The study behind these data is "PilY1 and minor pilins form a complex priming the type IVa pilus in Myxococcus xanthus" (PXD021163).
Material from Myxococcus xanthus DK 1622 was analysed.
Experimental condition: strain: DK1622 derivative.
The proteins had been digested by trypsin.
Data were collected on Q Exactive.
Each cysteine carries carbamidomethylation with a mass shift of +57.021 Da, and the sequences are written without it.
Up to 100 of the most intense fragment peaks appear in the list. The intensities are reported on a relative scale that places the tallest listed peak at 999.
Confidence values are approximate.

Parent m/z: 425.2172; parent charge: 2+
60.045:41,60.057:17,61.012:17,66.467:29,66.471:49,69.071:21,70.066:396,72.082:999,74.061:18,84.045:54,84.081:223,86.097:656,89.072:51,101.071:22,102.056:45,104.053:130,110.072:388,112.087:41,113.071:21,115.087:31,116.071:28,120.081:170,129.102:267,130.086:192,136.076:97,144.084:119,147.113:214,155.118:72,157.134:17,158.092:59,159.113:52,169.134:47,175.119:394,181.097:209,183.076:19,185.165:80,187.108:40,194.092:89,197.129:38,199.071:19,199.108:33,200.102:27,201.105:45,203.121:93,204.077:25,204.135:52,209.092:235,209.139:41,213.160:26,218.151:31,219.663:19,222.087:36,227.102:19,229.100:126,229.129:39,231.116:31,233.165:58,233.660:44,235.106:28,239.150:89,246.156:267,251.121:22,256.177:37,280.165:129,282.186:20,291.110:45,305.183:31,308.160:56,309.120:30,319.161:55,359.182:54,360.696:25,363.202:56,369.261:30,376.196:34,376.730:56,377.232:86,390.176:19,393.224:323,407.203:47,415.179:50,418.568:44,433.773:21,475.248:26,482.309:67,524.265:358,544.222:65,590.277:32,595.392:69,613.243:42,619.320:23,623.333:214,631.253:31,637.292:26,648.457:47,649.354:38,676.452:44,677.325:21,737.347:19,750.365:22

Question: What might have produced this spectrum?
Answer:
  EPVMFAR (prob. 99%)

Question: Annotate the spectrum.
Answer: 70.066: imm. P | 72.082: imm. V | 84.045: imm. E-H2O | 102.056: a_1 | 104.053: imm. M | 112.087: imm. R-NH3 | 120.081: imm. F | 158.092: y_1-NH3 | 169.134: internal PV-CO | 175.119: y_1 | 197.129: internal PV | 199.108: a_2 | 203.121: internal VM-CO | 209.092: b_2-H2O | 227.102: b_2 | 229.129: y_2-NH3 | 231.116: internal VM | 246.156: y_2 | 308.160: b_3-H2O | 360.696: y_6 2+ | 376.196: y_3-NH3 | 393.224: y_3 | 524.265: y_4 | 623.333: y_5